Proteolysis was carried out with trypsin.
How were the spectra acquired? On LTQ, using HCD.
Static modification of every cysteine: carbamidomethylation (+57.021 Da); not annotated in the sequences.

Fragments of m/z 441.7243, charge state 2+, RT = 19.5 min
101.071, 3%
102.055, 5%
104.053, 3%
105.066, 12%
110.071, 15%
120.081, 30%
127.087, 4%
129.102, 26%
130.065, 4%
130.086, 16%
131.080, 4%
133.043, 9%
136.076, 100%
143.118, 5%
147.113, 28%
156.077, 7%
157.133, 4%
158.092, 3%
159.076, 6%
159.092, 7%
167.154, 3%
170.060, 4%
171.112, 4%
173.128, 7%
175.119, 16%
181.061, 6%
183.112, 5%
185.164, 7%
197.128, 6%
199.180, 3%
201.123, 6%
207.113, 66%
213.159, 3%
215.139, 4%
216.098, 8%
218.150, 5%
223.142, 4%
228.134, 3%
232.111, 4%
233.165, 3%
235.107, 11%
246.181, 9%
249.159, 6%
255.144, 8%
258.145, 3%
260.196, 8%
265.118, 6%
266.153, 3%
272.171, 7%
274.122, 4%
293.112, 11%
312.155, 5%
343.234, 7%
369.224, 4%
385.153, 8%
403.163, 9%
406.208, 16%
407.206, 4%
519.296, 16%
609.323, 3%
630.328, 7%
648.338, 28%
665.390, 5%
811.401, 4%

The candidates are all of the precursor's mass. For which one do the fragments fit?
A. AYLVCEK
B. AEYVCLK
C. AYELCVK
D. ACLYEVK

Select C (AYELCVK).

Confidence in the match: near certain
Matched peaks:
147.113: y1
246.181: y2
406.208: y3
519.296: y4
648.338: y5
811.401: y6
235.107: b2
129.102: y1-18
130.086: y1-17
630.328: y5-18
207.113: a2
265.118: int. YE-28
274.122: int. LC
293.112: int. YE
385.153: int. ELC-18
403.163: int. ELC
102.055: E immonium
133.043: C(cam) immonium
136.076: Y immonium